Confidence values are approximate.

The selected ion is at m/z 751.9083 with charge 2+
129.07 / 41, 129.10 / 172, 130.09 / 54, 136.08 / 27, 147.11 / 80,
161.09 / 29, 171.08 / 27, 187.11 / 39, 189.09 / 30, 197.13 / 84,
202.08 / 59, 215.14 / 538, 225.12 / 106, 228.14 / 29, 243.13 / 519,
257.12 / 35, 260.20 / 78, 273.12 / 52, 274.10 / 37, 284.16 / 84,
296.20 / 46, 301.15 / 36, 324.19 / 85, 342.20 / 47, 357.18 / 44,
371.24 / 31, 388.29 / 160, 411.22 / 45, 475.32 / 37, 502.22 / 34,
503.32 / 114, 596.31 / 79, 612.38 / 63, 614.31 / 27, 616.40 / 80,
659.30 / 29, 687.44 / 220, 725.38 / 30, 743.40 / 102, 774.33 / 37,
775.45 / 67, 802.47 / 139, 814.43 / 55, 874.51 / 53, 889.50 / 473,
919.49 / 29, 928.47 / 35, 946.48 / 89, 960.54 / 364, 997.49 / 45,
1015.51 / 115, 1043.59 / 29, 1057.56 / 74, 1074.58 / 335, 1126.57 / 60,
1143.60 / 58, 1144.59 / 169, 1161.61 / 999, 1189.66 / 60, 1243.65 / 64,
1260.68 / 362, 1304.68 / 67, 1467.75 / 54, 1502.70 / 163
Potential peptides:
1) ELVSNASDALDKLK | 65%
2) EIVSNASDALDKLK | 30%
I/L variants: identical fragment masses.
Measured neutral mass: 1501.802 Da
Marked peaks (top candidate): {"y1-H2O": 129.10, "y1-NH3": 130.09, "y1": 147.11, "VS internal": 187.11, "SN internal": 202.08, "a2": 215.14, "b2-H2O": 225.12, "b2": 243.13, "y2": 260.20, "SNA internal": 273.12, "ASD internal": 274.10, "VSN internal": 301.15, "b3-H2O": 324.19, "b3": 342.20, "y3": 388.29, "b4-H2O": 411.22, "y4": 503.32, "b6-H2O": 596.31, "b6": 614.31, "y5": 616.40, "y6": 687.44, "prec-NH3++": 743.40, "y7": 802.47, "y8": 889.50, "y9": 960.54, "y10-NH3": 1057.56, "y10": 1074.58, "y11-H2O": 1143.60, "y11-NH3": 1144.59, "y11": 1161.61, "y12-NH3": 1243.65, "y12": 1260.68}

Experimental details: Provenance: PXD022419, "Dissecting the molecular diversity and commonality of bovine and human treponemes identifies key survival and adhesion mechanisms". Sample details: organism: Treponema phagedenis; material: cell pellet. The digesting enzyme was trypsin. The peptides were measured on Q Exactive.